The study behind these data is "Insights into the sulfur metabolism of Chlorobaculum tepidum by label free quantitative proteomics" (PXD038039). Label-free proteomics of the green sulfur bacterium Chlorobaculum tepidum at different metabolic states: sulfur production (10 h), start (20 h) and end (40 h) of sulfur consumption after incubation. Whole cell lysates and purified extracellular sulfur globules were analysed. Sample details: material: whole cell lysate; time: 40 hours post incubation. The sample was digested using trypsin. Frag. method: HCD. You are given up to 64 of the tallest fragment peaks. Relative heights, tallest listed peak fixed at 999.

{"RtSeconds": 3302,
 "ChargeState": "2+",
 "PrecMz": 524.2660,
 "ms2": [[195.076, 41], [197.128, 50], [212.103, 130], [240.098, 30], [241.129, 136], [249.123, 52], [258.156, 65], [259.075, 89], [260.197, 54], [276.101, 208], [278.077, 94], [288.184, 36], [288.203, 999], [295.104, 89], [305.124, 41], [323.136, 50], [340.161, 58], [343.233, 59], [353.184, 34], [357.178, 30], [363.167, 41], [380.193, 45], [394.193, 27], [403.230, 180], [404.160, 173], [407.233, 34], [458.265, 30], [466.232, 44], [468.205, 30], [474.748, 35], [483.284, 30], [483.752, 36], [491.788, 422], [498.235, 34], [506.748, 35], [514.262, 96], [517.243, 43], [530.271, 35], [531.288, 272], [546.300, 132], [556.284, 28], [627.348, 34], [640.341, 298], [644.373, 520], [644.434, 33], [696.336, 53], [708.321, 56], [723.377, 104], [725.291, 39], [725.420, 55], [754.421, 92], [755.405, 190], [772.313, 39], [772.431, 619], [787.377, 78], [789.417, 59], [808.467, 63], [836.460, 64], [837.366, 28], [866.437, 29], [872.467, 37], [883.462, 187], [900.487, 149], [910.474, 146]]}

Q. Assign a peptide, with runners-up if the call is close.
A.
* M[+15.9949]QQLQDLR, 99%

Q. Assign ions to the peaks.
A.
288.20 → y2
403.23 → y3
531.29 → y4
644.37 → y5
772.43 → y6
900.49 → y7
276.10 → b2
404.16 → b3
517.24 → b4
514.26 → y4-NH3
627.35 → y5-NH3
754.42 → y6-H2O
755.41 → y6-NH3
883.46 → y7-NH3
212.10 → b2-CH4SO
259.08 → b2-NH3
340.16 → b3-CH4SO
357.18 → internal LQD
Probably co-isolated: TRPVADM[+15.9949]LK (2+, m/z 523.79): b2 258.16, y2 260.20, y3 407.23, b6 640.34, b7 787.38, y7 789.42